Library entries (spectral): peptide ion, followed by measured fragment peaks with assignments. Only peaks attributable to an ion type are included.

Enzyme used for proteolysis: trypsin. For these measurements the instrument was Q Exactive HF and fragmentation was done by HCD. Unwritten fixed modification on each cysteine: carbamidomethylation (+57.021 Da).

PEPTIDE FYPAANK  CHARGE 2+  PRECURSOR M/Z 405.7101
  [120.081,100] = imm(F)
  [129.102,27] = y1-H2O+
  [130.086,11] = y1-NH3+
  [136.076,100] = imm(Y)
  [141.102,11] = internal PA-CO
  [147.113,16] = y1+
  [158.092,5] = internal AN-CO
  [169.097,15] = internal PA
  [186.087,3] = internal AN
  [240.134,12] = internal PAA
  [243.145,2] = y2-H2O+
  [244.129,5] = y2-NH3+
  [250.645,24] = y5++
  [261.155,18] = y2+
  [283.144,63] = a2+
  [311.139,3] = b2+
  [315.165,3] = y3-NH3+
  [332.193,16] = y3+
  [354.177,12] = internal PAAN
  [403.230,16] = y4+
  [483.254,5] = y5-NH3+
  [500.282,64] = y5+
  [663.347,2] = y6+
Reliability: 99%

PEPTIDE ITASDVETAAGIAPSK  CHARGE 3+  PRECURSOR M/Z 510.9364
  [102.055,17] = imm(E)
  [129.102,25] = y1-H2O+
  [141.102,9] = internal AP-CO
  [145.097,19] = internal TA-CO
  [147.113,22] = y1+
  [169.097,11] = internal AP
  [173.092,13] = internal TA
  [187.144,21] = a2+
  [197.128,35] = b2-H2O+
  [215.139,21] = b2+
  [234.145,13] = y2+
  [242.150,8] = internal AGI
  [268.165,62] = b3-H2O+
  [274.103,10] = internal ASD
  [313.186,13] = y3-H2O+
  [331.197,100] = y3+
  [369.212,13] = internal IAPS
  [375.151,8] = internal TASD
  [402.234,42] = y4+
  [488.233,12] = b5+
  [515.318,7] = y5+
  [572.340,53] = y6+
  [587.302,9] = b6+
  [643.377,48] = y7+
  [714.412,16] = y8+
  [799.382,9] = b8-H2O+
  [815.459,12] = y9+
Reliability: 99%